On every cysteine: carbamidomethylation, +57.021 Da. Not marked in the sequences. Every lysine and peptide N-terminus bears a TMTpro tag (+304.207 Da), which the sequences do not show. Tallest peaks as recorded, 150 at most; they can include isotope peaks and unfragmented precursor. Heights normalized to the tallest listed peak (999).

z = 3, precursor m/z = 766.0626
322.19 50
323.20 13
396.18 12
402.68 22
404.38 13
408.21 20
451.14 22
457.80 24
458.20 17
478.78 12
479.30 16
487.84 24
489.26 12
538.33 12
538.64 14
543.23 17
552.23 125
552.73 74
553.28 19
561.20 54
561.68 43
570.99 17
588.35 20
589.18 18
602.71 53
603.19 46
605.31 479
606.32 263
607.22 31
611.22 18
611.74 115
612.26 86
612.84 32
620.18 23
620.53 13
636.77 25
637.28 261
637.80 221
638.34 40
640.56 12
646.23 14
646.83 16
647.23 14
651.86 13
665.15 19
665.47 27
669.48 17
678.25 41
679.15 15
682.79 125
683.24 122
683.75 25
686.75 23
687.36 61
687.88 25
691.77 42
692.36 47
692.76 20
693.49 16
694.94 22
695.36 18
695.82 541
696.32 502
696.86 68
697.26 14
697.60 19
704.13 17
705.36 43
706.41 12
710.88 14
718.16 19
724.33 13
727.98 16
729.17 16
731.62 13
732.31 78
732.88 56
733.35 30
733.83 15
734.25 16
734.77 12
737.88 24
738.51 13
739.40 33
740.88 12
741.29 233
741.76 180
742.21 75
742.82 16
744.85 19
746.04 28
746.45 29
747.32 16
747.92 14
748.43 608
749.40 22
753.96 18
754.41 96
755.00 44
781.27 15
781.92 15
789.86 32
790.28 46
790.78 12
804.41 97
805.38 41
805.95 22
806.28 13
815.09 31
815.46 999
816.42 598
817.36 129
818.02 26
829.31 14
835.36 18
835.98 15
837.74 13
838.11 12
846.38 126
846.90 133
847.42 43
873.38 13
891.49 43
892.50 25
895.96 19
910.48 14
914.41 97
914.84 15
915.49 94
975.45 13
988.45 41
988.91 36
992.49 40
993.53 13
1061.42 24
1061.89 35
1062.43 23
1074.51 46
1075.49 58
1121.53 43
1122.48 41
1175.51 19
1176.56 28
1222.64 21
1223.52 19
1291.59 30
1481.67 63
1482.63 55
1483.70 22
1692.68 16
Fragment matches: 815.46 y6, 816.42 y6 M+1, 605.31 y4, 741.29 b10(2+), 846.90 b12(2+), 682.79 b9-18(2+), 611.74 b8(2+), 914.41 y7, 804.41 b4, 1481.67 b10, 687.36 b3-18, 1482.63 b10 M+1, 322.19 y2, 1074.51 y8, 1121.53 b7, 891.49 b5, 705.36 b3, 691.77 b9(2+), 805.38 b4 M+1, 992.49 b6, 789.86 b11(2+), 892.50 b5 M+1, 1222.64 b8, 1223.52 b8 M+1, 993.53 b6 M+1, 706.41 b3 M+1
Plausible peptides: {"VWDVSTETCVPLPWFR": "99%"}
Modified residues: only the fixed ones | Chemical formula: C101[13C]7H159N23[15N]2O28S | Theoretical neutral mass: 2295.1683 Da | Bonds covered: 11 of 15 | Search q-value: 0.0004 | Species: Homo sapiens | Observed mass: 2295.166 Da | Residues the ladder does not order: V1-D3, P13-W14, F15-R16

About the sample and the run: Biological source: Homo sapiens. Experimental condition: strain: Ramos; material: cells; extract: streptavidin enrichment of probe-labelled proteins (protein-directed ABPP); method: TMT multiplex, MS3, Orbitrap; multiplexed conditions: DMSO or competitors FWG-1A, FWG-1B, FWG-2A, FWG-2B (50 µM, 3 h) followed by alkyne probes FWG-3A, FWG-3B, FWG-4A, FWG-4B (10 µM, 1 h); fraction: 10. Proteolytic enzyme: trypsin. Fragmentation mode: CID. Fragment masses are of low resolution, good to about 0.5 m/z.